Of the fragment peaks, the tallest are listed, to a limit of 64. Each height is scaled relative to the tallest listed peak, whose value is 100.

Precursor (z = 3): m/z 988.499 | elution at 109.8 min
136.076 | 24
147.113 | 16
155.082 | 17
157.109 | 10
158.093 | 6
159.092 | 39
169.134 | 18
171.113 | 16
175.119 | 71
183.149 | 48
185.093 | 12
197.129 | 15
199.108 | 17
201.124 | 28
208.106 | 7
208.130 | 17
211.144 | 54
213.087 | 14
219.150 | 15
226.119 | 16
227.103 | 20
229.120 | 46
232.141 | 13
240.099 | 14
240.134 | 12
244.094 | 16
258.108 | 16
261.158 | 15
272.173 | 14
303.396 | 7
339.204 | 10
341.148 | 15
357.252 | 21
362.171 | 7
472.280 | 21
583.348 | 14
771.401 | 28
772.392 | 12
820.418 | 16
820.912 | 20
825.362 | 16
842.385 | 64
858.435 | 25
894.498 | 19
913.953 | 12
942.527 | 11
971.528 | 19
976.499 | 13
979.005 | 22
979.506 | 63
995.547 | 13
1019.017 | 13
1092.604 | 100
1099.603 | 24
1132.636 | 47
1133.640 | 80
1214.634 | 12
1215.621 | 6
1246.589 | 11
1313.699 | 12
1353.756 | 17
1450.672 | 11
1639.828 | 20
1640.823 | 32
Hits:
#1 EKYLTWGPLQEPDQSVPTFATTSVLR (60%)
Precursor neutral mass: 2962.475 Da
Annotated peaks: Y immonium at 136.076; y1-H2O at 157.109; y1-NH3 at 158.093; W immonium at 159.092; y1 at 175.119; b2-H2O at 240.134; y8 at 894.498; y9 at 995.547; y10 at 1092.604; y22²⁺ at 1215.621

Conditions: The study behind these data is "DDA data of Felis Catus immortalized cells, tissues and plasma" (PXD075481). Organism of origin: Felis catus. Experimental condition: material: brain tissue; health: healthy. Digestion protease: trypsin. Peptides were fragmented with HCD and the spectra were recorded on Q Exactive HF.